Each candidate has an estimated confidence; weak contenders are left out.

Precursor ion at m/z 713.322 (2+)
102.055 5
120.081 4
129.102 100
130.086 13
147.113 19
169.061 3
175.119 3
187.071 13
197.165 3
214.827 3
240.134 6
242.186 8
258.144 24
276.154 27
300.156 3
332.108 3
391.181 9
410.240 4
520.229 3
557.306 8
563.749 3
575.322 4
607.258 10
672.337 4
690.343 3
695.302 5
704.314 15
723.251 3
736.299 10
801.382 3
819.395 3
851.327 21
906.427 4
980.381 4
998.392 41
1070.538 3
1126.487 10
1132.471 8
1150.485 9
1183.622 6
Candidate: EGLKFDESEDEK (confidence 99%)
Modifications: none; Elemental formula: C60H92N14O26; Intensity explained: 92%; Backbone bonds with an ion: 10 of 11; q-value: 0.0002; Neutral mass: 1424.629 Da; Residues whose order the peaks leave open: E1-G2
Marked peaks:
147.113: y1
276.154: y2
391.181: y3
520.229: y4
607.258: y5
736.299: y6
851.327: y7
998.392: y8
1126.487: y9
563.749: y9^2
187.071: b2
300.156: b3
575.322: b5
690.343: b6
819.395: b7
906.427: b8
1150.485: b10
129.102: y1-H2O
130.086: y1-NH3
258.144: y2-H2O
980.381: y8-H2O
169.061: b2-H2O
410.240: b4-H2O
557.306: b5-H2O
672.337: b6-H2O
801.382: b7-H2O
1132.471: b10-H2O
102.055: a1
704.314: parent-H2O^2
242.186: int LK
332.108: int DES
120.081: imm F

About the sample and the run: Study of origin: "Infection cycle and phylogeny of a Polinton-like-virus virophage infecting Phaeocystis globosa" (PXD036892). The proteins had been digested by trypsin. Method used for fragmentation: HCD.